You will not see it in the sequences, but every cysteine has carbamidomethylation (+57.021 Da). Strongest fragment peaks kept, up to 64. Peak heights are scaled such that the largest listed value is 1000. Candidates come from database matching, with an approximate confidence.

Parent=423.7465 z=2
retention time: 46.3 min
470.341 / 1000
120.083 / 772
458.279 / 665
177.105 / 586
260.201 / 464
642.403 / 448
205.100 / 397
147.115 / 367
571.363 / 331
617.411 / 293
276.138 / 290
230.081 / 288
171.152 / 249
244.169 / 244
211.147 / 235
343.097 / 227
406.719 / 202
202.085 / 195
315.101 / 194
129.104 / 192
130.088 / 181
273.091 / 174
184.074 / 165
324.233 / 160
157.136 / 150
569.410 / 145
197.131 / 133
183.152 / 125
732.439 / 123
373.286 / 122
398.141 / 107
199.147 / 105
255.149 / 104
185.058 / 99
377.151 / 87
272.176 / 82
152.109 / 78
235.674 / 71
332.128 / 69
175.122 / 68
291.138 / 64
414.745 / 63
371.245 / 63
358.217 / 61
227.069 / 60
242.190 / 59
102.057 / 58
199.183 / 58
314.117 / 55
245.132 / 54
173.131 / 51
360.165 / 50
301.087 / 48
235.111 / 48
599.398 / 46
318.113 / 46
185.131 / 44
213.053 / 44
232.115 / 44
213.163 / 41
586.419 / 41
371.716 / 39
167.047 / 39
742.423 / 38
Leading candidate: NDFPILK
Posterior probability: 99%
Next best: none in contention
Elemental formula: C40H63N9O11 | Monoisotopic mass: 845.4647 Da | Mass error: +16.2 ppm | Intensity explained: 41% | Backbone bonds with an ion: 6 of 6 | Species: Brochothrix thermosphacta | Measured neutral mass: 845.478 Da | Order not fixed by the main ion series: none
Interpreted peaks:
F immonium: 120.083
y1-H2O: 129.104
y1-NH3: 130.088
y1: 147.115
a2: 202.085
b2-NH3: 213.053
b2: 230.081
y4^2: 235.674
y2-H2O: 242.190
y2: 260.201
internal PIL: 324.233
internal FPI: 358.217
y3: 373.286
b3: 377.151
prec-H2O^2: 414.745
y4: 470.341
y5: 617.411
y6: 732.439

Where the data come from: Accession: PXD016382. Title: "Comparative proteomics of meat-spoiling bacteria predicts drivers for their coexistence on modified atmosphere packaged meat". Proteolysis: trypsin. Precursors were fragmented using HCD; instrument: Q Exactive HF-X.